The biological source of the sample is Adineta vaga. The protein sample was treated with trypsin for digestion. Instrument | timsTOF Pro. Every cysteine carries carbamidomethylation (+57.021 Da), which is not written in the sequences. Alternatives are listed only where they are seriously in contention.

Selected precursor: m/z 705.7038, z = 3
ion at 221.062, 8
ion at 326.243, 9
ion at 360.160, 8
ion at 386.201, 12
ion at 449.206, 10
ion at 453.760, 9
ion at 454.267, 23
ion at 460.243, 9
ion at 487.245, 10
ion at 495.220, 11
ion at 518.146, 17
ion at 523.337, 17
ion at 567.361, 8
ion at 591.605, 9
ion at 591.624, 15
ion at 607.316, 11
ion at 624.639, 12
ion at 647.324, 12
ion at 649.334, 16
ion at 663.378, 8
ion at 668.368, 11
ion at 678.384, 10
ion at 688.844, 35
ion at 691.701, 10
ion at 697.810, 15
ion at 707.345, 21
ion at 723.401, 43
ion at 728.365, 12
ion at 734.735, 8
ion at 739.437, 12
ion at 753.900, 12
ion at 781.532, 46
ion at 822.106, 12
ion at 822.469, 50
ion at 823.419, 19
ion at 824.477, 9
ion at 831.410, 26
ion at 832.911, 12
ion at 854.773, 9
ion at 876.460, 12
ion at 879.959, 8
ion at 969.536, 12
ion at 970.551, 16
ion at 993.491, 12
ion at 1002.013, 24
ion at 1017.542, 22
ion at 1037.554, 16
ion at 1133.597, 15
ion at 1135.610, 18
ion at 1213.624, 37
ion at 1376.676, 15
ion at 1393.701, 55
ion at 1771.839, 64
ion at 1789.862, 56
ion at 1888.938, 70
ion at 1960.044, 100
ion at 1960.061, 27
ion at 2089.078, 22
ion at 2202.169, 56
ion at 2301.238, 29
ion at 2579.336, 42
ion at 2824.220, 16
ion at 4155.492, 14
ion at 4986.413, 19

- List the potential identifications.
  {"ILVQDGIYDEFVAEFTKK": "very high, 99%"}

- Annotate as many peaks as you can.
  326.24	b3
449.21	internal DGIY
607.32	y10(2+)
688.84	y11(2+)
723.40	y6
739.44	b7
822.47	y7
831.41	y14(2+)
969.54	y8
1017.54	b9
1213.62	y10
1376.68	y11
1771.84	y15-H2O
1789.86	y15
1888.94	y16